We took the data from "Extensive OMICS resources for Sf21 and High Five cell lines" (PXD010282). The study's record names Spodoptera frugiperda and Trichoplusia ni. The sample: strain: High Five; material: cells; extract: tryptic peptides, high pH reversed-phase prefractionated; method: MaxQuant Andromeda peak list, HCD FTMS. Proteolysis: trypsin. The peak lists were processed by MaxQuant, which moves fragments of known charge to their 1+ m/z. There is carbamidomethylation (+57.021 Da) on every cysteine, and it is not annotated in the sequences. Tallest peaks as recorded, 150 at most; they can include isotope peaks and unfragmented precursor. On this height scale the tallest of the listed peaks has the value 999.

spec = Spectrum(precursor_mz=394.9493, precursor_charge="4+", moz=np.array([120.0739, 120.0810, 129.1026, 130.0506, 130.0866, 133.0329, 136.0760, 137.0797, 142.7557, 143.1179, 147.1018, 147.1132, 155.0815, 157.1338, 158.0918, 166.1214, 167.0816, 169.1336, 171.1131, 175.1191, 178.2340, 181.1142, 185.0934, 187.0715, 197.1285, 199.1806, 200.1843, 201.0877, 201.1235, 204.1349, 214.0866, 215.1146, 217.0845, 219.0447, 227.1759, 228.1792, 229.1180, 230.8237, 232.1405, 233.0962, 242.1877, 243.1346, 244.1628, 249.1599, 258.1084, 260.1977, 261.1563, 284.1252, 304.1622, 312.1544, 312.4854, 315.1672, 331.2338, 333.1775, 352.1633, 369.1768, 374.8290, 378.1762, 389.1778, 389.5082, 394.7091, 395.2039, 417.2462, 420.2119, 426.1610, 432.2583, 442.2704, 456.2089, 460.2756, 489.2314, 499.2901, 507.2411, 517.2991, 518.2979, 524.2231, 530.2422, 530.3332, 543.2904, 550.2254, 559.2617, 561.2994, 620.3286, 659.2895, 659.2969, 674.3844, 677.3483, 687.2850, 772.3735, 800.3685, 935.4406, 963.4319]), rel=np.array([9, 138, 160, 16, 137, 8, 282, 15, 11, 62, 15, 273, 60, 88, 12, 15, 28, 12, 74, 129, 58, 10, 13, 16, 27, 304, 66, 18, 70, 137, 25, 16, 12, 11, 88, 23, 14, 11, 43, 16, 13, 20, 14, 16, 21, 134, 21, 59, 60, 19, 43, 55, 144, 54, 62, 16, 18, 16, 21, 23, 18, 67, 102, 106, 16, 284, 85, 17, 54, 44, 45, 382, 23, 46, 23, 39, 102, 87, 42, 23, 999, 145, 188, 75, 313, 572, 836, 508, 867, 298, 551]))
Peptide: YDRDHLYPGEAIK
Reliability: 99%
Close rivals: nothing close
Modifications: none
Chemical formula: C71H105N19O22
Calculated mass: 1575.7682 Da
Precursor error: -0.0 ppm
Matched intensity: 47%
Bond coverage: 9 of 12
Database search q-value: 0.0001
Taxon: Trichoplusia ni
Measured neutral mass: 1575.768 Da
Order taken from the database: Y1-D4
Fragment assignments: y1-18 (129.10), y1-17 (130.09), imm Y (136.08), imm Y isotope (137.08), y1 (147.11), y3^2+ (166.12), y2-18 (242.19), int. GEA (258.11), y2 (260.20), int. PGE (284.13), y3 (331.23), y4-18 (442.27), y4 (460.28), y5-18 (499.29), y5 (517.30), int. DRDH (524.22), b4 (550.23), b9^2+ (559.26), a5 (659.29), b11^2+ (659.30), b5 (687.29), a6 (772.37), b6 (800.37), a7 (935.44), b7 (963.43)